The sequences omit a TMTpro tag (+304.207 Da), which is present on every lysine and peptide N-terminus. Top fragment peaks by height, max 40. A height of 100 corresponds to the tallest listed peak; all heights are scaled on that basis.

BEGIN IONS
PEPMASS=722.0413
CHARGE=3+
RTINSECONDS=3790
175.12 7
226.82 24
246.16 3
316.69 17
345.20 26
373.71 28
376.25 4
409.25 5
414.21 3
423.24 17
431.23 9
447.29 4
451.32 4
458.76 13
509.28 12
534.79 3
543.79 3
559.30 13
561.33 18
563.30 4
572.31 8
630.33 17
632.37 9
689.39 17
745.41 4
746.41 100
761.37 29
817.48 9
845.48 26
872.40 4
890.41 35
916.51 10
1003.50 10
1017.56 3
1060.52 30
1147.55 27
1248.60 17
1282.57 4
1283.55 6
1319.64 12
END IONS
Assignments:
y1 +R	175.12
y2 +A	246.16
y4 +NA	431.23
y5 +Q	559.30
y6 +A	630.33
y7 +M	761.37
y8 +E	890.41
y9 +L	1003.50
y10 +G	1060.52
y11 +S	1147.55
y12 +T	1248.60
y13 +A	1319.64
b1 +A	376.25
b2 +A	447.29
b3 +N	561.33
b4 +A	632.37
b5 +G	689.39
b6 +G	746.41
b7 +V	845.48
b8 +A	916.51
b9 +T	1017.56
y4-17	414.21
y8-18	872.40
a7	817.48
Suggested sequence: AANAGGVATSGLEMAQNAAR (confidence 99%)
PTMs: only the fixed ones
Chemical formula: C82[13C]7H151N27[15N]2O31S
Monoisotopic mass: 2163.1027 Da
Share of listed intensity explained: 70%
Bond coverage: 18 of 19
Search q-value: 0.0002
Observed mass: 2163.102 Da
Residues the ladder does not order: N17-A18

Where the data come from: Proteolytic enzyme: trypsin. Instrument = Orbitrap Fusion Lumos.